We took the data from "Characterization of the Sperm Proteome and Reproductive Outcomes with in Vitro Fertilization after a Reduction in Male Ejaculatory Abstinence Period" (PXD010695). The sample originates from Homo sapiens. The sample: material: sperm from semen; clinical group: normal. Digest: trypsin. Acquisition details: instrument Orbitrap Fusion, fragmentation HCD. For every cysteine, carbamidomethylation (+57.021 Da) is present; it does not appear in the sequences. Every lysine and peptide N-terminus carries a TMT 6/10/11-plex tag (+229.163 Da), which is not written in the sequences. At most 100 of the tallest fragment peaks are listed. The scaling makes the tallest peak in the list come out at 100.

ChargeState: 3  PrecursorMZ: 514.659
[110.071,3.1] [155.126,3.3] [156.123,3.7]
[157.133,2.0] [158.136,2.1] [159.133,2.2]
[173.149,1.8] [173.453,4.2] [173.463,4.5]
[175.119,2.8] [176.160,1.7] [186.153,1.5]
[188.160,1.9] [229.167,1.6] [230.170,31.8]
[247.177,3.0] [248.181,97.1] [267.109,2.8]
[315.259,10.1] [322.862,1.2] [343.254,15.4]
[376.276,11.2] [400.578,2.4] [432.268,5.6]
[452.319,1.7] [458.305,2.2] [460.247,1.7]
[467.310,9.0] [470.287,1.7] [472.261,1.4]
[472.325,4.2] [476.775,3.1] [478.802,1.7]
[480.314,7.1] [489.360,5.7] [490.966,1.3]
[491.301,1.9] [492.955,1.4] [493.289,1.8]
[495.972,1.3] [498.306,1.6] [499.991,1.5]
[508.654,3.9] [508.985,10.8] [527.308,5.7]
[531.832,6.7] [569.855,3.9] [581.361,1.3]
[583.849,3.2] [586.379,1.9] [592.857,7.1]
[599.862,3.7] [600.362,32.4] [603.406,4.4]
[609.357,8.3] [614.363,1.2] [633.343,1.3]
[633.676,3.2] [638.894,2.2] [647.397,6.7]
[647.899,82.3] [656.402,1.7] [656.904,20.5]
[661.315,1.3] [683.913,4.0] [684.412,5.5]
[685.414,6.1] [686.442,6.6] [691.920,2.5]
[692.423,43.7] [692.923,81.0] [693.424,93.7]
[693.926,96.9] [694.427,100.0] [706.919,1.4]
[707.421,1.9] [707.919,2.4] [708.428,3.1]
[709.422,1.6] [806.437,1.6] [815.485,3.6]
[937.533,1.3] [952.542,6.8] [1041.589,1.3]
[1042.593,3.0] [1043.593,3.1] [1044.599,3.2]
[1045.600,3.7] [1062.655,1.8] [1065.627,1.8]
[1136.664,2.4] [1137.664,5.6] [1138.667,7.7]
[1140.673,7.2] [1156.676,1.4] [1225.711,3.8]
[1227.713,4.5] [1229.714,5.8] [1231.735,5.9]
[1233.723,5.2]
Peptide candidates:
1. LHEAEKK | 85%
2. anything else | 15%
Molecular formula: C61[13C]12H123N14[15N]3O18; Explained intensity: 16%; Cleavages seen: 4 of 6; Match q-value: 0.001; Protein match: Centromere protein F (CENPF, P49454); Protein positions: 2703-2709; Taxon: Homo sapiens; Precursor neutral mass: 1540.955 Da
Matched peaks: 376.276: y1+ +K; 467.310: y4++ +AEK; 1062.655: y5+ +E; 531.832: y5++; 600.362: y6++ +H; 400.578: y6+++; 343.254: b1+ +L; 480.314: b2+ +H; 609.357: b3+ +E; 583.849: b6++ +AEK; 458.305: y4-H2O++; 315.259: a1+; 452.319: a2+; 581.361: a3+; 508.654: precursor-H2O+++; 508.985: precursor-NH3+++; 110.071: imm H; 230.170: cleaved tag